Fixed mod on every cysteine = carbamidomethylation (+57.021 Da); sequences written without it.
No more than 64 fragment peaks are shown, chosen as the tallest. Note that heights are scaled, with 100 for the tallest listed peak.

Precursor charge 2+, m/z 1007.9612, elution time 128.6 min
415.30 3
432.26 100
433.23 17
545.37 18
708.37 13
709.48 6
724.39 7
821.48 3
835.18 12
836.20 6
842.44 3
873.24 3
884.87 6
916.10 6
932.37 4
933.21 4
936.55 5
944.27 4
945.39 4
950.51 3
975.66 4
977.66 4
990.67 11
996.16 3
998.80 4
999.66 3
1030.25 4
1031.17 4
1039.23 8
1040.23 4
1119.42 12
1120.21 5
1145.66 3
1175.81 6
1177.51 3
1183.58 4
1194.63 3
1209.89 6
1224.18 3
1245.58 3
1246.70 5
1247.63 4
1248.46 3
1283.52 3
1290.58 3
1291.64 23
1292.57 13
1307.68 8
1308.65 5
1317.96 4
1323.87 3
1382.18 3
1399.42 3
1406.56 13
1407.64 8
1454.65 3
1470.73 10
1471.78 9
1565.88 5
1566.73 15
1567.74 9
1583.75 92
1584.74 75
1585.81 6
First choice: ALFNYDPEEDIYIPCR
Confidence: 99%
Chemical formula: C91H131N21O29S
Calculated monoisotopic mass: 2013.9142 Da
Precursor mass error: -3.2 ppm
Share of listed intensity explained: 73%
Backbone bonds with an ion: 9 of 15
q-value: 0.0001
Protein match: MAGUK p55 subfamily member 5 (CGI_10026838, K1RKA3)
Position in protein: 772-787
Protein's organism: Magallana gigas
Measured neutral mass: 2013.908 Da
Residues whose order the peaks leave open: A1-L2, N4-Y5, P7-E8, D10-I11, P14-R16
Matched peaks: y3-17 (415.30), y3 (432.26), y3 isotope (433.23), y4 (545.37), y5 (708.37), y5 isotope (709.48), b6 (724.39), y13(2+) (842.44), y14(2+) (916.10), b8-18 (932.37), y7 (936.55), b8 (950.51), b11-17 (1290.58), y10 (1291.64), y10 isotope (1292.57), b11 (1307.68), b11 isotope (1308.65), y11 (1406.56), y11 isotope (1407.64), b12 (1470.73), b12 isotope (1471.78), b13-18 (1565.88), b13-17 (1566.73), b13-17 isotope (1567.74), b13 (1583.75), b13 isotope (1584.74)

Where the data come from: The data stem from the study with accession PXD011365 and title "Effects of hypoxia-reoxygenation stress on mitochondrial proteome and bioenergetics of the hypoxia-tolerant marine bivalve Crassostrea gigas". This one is from Magallana gigas. Experimental condition: material: gill mitochondria; extract: phosphoprotein-enriched mitochondrial proteins. For digestion, trypsin was used. Frag. method: CID. Fragments were measured at unit resolution, so match them within 0.5 m/z.